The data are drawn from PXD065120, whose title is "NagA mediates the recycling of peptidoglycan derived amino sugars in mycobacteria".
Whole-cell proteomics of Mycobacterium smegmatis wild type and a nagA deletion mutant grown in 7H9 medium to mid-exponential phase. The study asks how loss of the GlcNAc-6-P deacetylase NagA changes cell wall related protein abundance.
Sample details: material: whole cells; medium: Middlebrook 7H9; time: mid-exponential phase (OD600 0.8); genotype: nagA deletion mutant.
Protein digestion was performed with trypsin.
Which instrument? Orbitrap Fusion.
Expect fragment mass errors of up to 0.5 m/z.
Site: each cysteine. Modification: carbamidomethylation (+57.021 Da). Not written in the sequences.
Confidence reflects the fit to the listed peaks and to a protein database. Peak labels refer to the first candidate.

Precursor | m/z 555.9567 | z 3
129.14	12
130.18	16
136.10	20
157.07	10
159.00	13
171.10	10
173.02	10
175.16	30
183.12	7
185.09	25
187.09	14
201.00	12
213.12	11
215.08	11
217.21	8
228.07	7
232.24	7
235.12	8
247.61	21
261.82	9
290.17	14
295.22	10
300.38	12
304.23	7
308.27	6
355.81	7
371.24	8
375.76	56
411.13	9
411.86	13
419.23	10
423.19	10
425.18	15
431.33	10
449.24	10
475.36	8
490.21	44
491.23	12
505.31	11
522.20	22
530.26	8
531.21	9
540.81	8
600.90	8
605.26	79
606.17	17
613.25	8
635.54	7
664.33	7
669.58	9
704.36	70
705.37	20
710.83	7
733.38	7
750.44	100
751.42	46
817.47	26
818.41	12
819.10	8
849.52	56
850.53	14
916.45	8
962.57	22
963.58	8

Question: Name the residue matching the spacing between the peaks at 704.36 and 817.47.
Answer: The separation is 113.11, consistent with leucine or isoleucine (L/I) at residue mass 113.08.

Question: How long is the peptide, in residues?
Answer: Length: 14 residues.

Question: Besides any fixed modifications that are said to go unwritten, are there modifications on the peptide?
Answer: None to report.

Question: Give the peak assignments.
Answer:
- a1, 129.14
- y1, 175.16
- b4(2+), 261.82
- y2, 290.17
- b6(2+), 375.76
- y3, 419.23
- b3, 423.19
- b7(2+), 425.18
- y4, 490.21
- y4 iso1, 491.23
- b4-NH3, 505.31
- y5, 605.26
- y5 iso1, 606.17
- b5, 635.54
- y6, 704.36
- y6 iso1, 705.37
- b6-NH3, 733.38
- b6, 750.44
- b6 iso1, 751.42
- y7, 817.47
- y7 iso1, 818.41
- b7, 849.52
- b7 iso1, 850.53
- y8, 916.45
- b8, 962.57
- b8 iso1, 963.58

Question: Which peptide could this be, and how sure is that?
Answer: RHEVLDVIVDAEDR
Assignment confidence: almost certain

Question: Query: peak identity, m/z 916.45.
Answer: m/z 916.45 is due to y8, that is, the last 8 residues (VIVDAEDR), charge 1+.

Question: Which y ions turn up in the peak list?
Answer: y1, y2, y3, y4, y5, y6, y7 and y8.

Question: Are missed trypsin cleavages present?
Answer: Cleavage did not occur after R1; the total is 1.